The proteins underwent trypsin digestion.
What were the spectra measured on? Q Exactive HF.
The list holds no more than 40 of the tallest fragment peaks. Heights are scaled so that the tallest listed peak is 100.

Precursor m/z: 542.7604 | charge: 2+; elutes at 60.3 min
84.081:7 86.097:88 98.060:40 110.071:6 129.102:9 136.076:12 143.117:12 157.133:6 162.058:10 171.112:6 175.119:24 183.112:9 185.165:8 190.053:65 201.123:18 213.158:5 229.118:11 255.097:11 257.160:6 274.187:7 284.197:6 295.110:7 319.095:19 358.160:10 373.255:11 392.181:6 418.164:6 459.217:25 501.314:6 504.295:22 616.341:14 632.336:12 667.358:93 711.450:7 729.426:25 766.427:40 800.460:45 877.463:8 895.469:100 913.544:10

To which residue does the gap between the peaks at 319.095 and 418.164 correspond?
Delta = 99.069; match: valine (V) (residue mass 99.068).

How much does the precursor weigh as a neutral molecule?
Computed: 1083.506 Da. Method: (m/z − 1.00728) × 2.

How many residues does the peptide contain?
Its length is 8 residues.

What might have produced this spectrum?
[Acetyl]-M[Oxidation]EVYMVVR (confidence 99%)

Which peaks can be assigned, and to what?
m/z 136.076: Y immonium
m/z 162.058: a1
m/z 175.119: y1
m/z 190.053: b1
m/z 201.123: internal EV-CO
m/z 229.118: internal EV
m/z 255.097: b2-CH4SO
m/z 257.160: y2-NH3
m/z 274.187: y2
m/z 295.110: internal YM
m/z 319.095: b2
m/z 373.255: y3
m/z 392.181: internal EVY
m/z 418.164: b3
m/z 504.295: y4
m/z 667.358: y5
m/z 766.427: y6
m/z 877.463: y7-H2O
m/z 895.469: y7
Another precursor seems to contribute: GIIAIDNVLR (2+, m/z 542.33): b2 171.112, b3 284.197, y4 501.314, y5 616.341, y6 729.426, y7 800.460, y8 913.544